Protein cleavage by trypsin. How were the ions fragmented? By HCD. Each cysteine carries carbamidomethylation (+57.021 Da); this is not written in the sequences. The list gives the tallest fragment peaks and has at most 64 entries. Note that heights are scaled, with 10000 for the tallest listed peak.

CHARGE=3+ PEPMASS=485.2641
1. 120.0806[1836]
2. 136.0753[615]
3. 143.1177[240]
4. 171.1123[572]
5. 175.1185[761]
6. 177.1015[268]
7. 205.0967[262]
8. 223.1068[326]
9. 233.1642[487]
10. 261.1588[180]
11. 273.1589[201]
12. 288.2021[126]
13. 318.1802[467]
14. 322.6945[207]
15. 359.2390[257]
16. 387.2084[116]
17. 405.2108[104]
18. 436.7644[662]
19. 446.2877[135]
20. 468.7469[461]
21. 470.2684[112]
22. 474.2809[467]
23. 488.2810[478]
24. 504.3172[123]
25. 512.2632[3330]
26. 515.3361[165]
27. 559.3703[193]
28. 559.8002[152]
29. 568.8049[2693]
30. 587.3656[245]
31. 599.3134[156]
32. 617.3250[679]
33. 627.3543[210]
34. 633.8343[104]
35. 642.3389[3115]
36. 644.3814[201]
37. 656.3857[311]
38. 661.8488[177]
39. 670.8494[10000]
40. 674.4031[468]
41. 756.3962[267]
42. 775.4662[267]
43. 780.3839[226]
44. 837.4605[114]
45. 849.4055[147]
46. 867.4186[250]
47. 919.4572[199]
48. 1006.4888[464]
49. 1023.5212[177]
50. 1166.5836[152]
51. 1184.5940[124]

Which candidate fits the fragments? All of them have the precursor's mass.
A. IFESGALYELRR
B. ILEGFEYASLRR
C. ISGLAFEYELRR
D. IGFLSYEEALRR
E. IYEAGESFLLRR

Candidate D, IGFLSYEEALRR. b and y ion matches: 3 for A, 2 for B, 2 for C, 12 for D and 2 for E.

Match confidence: confident
Peak assignments: immonium F (120.0806) | immonium Y (136.0753) | a2 (143.1177) | b2 (171.1123) | y1 (175.1185) | internal GF-CO (177.1015) | internal GF (205.0967) | internal FL-CO (233.1642) | internal FL (261.1588) | b3 (318.1802) | y5(2+) (322.6945) | internal GFLS (405.2108) | y7(2+) (468.7469) | internal EALR (470.2684) | y8(2+) (512.2632) | y4 (515.3361) | y9-H2O(2+) (559.8002) | y9(2+) (568.8049) | y5-NH3 (627.3543) | y10(2+) (642.3389) | y5 (644.3814) | y11-H2O(2+) (661.8488) | y11(2+) (670.8494) | y6-NH3 (756.3962) | y7-NH3 (919.4572) | y8-NH3 (1006.4888) | y8 (1023.5212)